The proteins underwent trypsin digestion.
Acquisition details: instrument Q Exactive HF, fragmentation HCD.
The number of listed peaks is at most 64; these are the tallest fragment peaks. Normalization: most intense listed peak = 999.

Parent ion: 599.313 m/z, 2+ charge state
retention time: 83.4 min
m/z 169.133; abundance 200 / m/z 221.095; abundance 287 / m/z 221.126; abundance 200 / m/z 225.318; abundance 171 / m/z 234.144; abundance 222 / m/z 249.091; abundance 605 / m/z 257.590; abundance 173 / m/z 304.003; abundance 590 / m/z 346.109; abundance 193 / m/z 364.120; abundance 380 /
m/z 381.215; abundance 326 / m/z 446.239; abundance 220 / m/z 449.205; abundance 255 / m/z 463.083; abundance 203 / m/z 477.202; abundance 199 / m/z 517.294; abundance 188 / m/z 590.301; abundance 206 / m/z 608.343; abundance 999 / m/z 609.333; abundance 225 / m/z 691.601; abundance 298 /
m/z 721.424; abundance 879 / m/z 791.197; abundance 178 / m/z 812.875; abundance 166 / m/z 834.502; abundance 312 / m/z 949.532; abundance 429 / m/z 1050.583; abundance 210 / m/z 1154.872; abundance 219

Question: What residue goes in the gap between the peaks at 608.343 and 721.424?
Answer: For a gap of 113.081, the match is leucine or isoleucine (L/I), with residue mass 113.084.

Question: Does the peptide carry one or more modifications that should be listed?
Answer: Yes, it bears oxidation on M1.

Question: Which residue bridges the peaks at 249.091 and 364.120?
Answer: Measured gap 115.029 versus residue mass 115.027: a match to aspartate (D).

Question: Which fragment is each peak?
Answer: y2+ 234.144, y3+ 381.215, y6+ 608.343, y7+ 721.424, y8+ 834.502, y9+ 949.532, y10+ 1050.583, b2+ 249.091, b3+ 364.120, b4+ 477.202, b3-H2O+ 346.109, a2+ 221.095, a4+ 449.205, precursor-H2O++ 590.301

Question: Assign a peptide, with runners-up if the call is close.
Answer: M(ox)TDIIGGLFSK
Match probability: 99%

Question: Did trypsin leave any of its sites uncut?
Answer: Count: 0.

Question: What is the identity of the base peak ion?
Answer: m/z 608.343: y6+, the last 6 residues (GGLFSK), charge 1+.